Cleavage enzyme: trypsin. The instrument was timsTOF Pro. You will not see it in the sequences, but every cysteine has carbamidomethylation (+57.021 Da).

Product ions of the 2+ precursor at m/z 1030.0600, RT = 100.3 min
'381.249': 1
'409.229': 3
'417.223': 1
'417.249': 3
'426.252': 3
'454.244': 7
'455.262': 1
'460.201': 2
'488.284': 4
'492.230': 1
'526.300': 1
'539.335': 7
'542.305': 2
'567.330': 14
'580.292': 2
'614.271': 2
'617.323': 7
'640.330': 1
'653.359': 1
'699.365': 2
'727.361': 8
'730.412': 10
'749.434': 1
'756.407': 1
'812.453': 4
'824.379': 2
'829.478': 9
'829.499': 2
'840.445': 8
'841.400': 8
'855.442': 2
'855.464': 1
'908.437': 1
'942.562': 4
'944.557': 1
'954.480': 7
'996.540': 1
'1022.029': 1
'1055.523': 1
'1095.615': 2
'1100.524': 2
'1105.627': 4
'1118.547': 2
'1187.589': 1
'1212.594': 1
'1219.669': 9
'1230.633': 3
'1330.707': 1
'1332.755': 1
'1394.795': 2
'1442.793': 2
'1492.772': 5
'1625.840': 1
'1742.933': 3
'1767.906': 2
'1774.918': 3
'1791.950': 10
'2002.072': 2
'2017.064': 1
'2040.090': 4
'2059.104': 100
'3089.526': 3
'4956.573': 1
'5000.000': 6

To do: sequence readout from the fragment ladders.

Since the precursor at m/z 1030.0600 has charge 2+, its neutral mass is 2058.105 Da.

Here is the y series, read from the C-terminus and starting from water plus a proton (19.018):
y ion 417.249: +398.231 = an unresolved gap
y ion 488.284: +71.035 = A
y ion 617.323: +129.039 = E
y ion 730.412: +113.089 = L/I
y ion 829.478: +99.066 = V
y ion 942.562: +113.084 = L/I
y ion 1105.627: +163.065 = Y
y ion 1219.669: +114.042 = N
y ion 1332.755: +113.086 = L/I
y ion 1492.772: +160.017 = C(+57.02)
y ion 1791.950: +299.178 = a gap consistent with L/I + W
y ion 2002.072: +210.122 = a gap consistent with L/I + P
End of the y ladder to MH+: 57.04 = G

From the N-terminus, the b series, with one proton (1.007) as its origin:
b ion 454.244: +453.237 = an unresolved gap
b ion 567.330: +113.086 = L/I
b ion 727.361: +160.031 = C(+57.02)
b ion 840.445: +113.084 = L/I
b ion 954.480: +114.035 = N
b ion 1230.633: +276.153 = a gap consistent with L/I + Y
b ion 1442.793: +212.160 = a gap consistent with L/I + V

Across the two ladders, b 454.244 to the complement of y 1791.950: 186.07 = W

These singly charged ions give only part of the sequence: G[210.122 Da]WLCLNYLVLEA[398.231 Da]. Any L could be I.

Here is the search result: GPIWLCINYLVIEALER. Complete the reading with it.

PI weighs 210.137, for the gap of 210.122.
LER weighs 398.228, for the gap of 398.231.
Total: 2058.097 Da calculated, 2058.105 Da from the precursor.

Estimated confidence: 99%
Peak identities:
417.249	y3
426.252	a4
454.244	b4
460.201	int WLC
488.284	y4
539.335	a5
567.330	b5
617.323	y5
699.365	a6
727.361	b6
730.412	y6
812.453	y7-NH3
829.478	y7
840.445	b7
942.562	y8
954.480	b8
1100.524	b9-NH3
1105.627	y9
1219.669	y10
1230.633	b10
1332.755	y11
1442.793	b12
1492.772	y12
1625.840	b14-NH3
1774.918	y14-NH3
1791.950	y14
2002.072	y16
2059.104	prec